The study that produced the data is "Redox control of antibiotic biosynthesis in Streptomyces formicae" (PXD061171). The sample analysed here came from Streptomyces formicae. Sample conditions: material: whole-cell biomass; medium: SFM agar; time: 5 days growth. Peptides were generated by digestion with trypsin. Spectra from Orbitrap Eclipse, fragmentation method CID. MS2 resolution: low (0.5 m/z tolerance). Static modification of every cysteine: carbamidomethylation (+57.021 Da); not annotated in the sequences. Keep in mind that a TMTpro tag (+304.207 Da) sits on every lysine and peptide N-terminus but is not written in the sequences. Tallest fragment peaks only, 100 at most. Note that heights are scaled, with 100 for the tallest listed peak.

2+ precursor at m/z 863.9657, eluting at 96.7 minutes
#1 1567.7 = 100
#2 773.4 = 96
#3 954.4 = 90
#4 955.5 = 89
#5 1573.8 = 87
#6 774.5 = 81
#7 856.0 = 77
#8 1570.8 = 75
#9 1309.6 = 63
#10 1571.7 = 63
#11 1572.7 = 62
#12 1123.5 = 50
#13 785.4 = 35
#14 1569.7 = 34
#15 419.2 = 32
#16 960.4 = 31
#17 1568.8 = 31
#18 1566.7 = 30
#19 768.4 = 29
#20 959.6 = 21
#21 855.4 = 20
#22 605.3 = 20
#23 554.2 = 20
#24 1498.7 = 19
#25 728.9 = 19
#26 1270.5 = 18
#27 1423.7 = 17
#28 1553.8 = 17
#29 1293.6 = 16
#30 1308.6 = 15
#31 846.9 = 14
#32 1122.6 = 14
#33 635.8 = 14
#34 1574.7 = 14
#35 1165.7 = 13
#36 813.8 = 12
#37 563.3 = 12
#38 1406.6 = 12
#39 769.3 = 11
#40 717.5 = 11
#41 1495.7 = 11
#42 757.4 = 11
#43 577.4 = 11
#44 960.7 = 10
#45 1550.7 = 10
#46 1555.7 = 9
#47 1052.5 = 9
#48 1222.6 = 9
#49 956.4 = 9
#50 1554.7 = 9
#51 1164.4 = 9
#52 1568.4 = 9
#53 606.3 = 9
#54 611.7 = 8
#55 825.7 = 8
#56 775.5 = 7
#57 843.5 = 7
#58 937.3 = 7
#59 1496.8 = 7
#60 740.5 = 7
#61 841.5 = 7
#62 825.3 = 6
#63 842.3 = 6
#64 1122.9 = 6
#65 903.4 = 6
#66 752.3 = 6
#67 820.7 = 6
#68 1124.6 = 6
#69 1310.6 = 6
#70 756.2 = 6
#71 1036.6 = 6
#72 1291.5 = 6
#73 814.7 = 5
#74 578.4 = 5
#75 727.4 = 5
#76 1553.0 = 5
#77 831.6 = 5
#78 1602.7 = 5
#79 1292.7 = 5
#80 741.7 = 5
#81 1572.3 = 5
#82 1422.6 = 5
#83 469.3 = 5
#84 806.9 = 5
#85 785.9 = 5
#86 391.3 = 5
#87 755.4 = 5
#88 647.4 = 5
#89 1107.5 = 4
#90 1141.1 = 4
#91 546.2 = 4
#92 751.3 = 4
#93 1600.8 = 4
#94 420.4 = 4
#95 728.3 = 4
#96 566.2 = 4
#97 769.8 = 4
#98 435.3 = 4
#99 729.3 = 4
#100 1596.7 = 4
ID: NWYGEPLGALFR (0.99)
Modified residues: only the fixed ones
Formula: C76[13C]7H120N18[15N]2O20
Calculated monoisotopic mass: 1725.9163 Da
Error: +0.3 ppm
Explained intensity: 22%
Bonds covered: 7 of 11
Protein: Putative DNA-binding protein (KY5_4075c, A0A291QCA2)
Residues: 18-29
Order not shown by the fragments: P6-L7, G8-A9, L10-R12
Fragment assignments: a1 at 391.3, b1 at 419.2, b1+i at 420.4, y3 at 435.3, y5-17 at 546.2, y5 at 563.3, a2 at 577.4, b2 at 605.3, b2+i at 606.3, a3 at 740.5, b3-17 at 751.3, b3 at 768.4, b3+i at 769.3, y7 at 773.4, b4 at 825.3, b5 at 954.4, y9 at 959.6, y10 at 1122.6, b9 at 1292.7, y11 at 1308.6